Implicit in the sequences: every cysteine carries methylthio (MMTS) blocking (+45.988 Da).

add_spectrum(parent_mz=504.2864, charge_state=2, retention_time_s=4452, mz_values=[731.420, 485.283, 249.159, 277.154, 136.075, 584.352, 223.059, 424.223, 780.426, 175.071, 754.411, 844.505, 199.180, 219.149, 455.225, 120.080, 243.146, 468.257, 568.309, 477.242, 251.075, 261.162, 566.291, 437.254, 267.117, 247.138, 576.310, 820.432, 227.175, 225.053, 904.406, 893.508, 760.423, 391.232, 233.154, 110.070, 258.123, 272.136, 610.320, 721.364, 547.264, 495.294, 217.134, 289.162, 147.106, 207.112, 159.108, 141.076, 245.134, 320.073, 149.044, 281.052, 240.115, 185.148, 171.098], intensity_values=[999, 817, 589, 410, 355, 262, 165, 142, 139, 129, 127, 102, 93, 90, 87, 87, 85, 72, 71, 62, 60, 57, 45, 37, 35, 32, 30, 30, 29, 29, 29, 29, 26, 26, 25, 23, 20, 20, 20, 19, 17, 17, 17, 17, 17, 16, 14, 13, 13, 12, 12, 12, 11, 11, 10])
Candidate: YLFVPVNR [0.99]
Modifications: none
Error: -1.7 ppm
Intensity explained: 70%
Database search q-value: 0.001
Precursor neutral mass: 1006.558 Da
Residues whose order the peaks leave open: P5-V6, N7-R8
Ion assignments:
y2 +NR	289.162
y4 +PV	485.283
y4²⁺	243.146
y5 +V	584.352
y6 +F	731.420
y7 +L	844.505
b2 +YL	277.154
b3 +F	424.223
y2-NH3	272.136
y4-NH3	468.257
a2	249.159
internal LF	261.162
immonium F	120.080
immonium Y	136.075

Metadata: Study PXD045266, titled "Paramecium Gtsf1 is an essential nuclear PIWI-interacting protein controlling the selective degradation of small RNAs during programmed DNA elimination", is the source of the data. The sample was sourced from Paramecium triaurelia. Recorded for this sample: strain: 51; material: whole cells; time: about 1.5 h before onset of autogamy; extract: anti-FLAG immunoprecipitation. Proteolytic enzyme: trypsin. Spectra were acquired on LTQ Orbitrap Elite.